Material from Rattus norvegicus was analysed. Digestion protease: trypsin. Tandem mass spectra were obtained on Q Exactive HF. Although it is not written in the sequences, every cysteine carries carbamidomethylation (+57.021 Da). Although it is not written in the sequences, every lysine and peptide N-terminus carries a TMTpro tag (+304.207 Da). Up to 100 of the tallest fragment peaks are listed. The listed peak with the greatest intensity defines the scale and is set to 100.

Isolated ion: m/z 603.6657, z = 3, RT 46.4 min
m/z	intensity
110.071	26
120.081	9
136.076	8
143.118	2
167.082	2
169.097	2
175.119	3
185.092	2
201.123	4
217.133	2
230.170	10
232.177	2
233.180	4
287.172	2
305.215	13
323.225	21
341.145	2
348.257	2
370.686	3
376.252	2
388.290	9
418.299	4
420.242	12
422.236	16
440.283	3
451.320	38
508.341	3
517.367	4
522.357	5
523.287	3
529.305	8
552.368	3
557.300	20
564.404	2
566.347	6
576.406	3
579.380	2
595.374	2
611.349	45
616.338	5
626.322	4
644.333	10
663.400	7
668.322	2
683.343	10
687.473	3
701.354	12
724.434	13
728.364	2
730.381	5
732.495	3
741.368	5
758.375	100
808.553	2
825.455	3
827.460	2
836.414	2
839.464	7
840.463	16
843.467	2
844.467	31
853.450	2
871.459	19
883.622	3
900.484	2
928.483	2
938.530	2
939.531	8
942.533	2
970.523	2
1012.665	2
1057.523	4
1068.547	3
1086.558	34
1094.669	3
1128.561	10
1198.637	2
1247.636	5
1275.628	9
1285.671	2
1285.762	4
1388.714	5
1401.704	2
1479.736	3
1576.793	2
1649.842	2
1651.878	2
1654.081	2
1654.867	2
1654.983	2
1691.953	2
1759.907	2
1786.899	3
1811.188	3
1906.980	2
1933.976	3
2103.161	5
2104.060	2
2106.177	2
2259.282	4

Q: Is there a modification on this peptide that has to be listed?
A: Negative.

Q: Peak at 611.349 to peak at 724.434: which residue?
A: gap=113.085; residue=leucine or isoleucine (L/I); residue mass=113.084

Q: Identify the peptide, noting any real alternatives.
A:
#1 DHSGGIVDICK, probability 99%

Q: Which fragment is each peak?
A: y1+ (451.320), y2+ (611.349), y3+ (724.434), y4+ (839.464), y5+ (938.530), b1+ (420.242), b2+ (557.300), b3+ (644.333), b4+ (701.354), b5+ (758.375), b6+ (871.459), b7+ (970.523), b9+ (1198.637), b3-H2O+ (626.322), b4-H2O+ (683.343), b5-H2O++ (370.686), b6-H2O+ (853.450), a2+ (529.305), a3+ (616.338), a5+ (730.381), a6+ (843.467), a7+ (942.533), imm H (110.071), tag ion (305.215)